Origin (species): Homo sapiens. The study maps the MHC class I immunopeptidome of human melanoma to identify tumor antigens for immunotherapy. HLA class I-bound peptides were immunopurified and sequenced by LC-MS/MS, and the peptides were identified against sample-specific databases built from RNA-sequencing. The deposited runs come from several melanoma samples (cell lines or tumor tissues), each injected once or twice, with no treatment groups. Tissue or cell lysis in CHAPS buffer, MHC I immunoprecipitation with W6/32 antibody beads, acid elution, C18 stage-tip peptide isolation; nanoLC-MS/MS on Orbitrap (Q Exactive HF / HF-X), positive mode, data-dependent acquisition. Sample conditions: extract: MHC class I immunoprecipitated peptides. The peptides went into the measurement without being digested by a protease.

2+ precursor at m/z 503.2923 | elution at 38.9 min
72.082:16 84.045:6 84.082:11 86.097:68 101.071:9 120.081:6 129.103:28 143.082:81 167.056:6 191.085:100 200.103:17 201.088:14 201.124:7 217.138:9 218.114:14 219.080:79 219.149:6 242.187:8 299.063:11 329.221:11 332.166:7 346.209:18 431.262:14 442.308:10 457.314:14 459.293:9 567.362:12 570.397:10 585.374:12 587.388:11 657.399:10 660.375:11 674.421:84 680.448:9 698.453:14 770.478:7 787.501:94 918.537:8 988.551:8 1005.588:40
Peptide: SMISKLKQA, high
Mass error: +1.2 ppm; Cleavages seen: 7 of 8; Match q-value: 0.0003; Protein: Cullin-1 (CUL1, Q13616); Precursor neutral mass: 1004.570 Da
Interpreted peaks: {"immonium Q-NH3": 84.045, "immonium K-NH3": 84.082, "immonium L/I": 86.097, "immonium Q": 101.071, "a(2)": 191.085, "y(2)-H2O": 200.103, "y(2)-NH3": 201.088, "int IS": 201.124, "y(2)": 218.114, "b(2)": 219.080, "int KL": 242.187, "int ISK": 329.221, "b(3)": 332.166, "y(3)": 346.209, "int SKLK": 457.314, "y(4)": 459.293, "y(5)": 587.388, "y(6)-NH3": 657.399, "b(6)": 660.375, "y(6)": 674.421, "y(7)-NH3": 770.478, "y(7)": 787.501, "y(8)": 918.537}